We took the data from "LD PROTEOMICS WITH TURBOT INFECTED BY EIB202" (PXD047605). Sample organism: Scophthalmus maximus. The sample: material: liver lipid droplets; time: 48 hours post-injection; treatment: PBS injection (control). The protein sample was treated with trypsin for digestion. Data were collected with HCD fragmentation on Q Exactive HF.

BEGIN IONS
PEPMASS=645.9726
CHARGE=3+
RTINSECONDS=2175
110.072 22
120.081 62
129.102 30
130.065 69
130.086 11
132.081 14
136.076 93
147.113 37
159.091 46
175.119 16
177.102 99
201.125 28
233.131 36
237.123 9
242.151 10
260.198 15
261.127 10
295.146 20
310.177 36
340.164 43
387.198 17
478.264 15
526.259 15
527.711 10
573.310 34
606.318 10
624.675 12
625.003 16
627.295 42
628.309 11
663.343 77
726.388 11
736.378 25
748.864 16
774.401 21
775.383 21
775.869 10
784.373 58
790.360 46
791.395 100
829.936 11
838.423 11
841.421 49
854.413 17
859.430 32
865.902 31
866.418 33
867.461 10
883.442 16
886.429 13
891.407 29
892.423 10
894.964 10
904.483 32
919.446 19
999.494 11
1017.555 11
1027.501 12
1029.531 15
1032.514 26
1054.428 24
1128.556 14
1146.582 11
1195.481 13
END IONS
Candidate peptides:
#1 EVVRPYDWTYTTDYK | fairly high, 90%
Elemental formula: C90H126N20O28
Calculated monoisotopic mass: 1934.9050 Da
Precursor error: -4.7 ppm
Intensity explained: 32%
Bonds covered: 8 of 14
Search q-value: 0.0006
Measured neutral mass: 1934.896 Da
Interpreted peaks:
  136.08 imm(Y)
  841.42 b7-H2O
  790.36 y6
  159.09 imm(W)
  627.30 y5
  147.11 y1
  310.18 y2
  859.43 b7
  129.10 y1-H2O
  891.41 y7
  201.13 a2
  854.41 y13++
  526.26 y4
  1128.56 b9-H2O
  1027.50 b8-H2O
  130.09 y1-NH3
  726.39 b6-H2O
Looks chimeric with: M[+15.9949]LETKWNLLQGQTTTR [z=3] - y1 175.12, b2 261.13, y4 478.26, y5 606.32, y6 663.34, y7 791.40, y8 904.48, b8 1032.51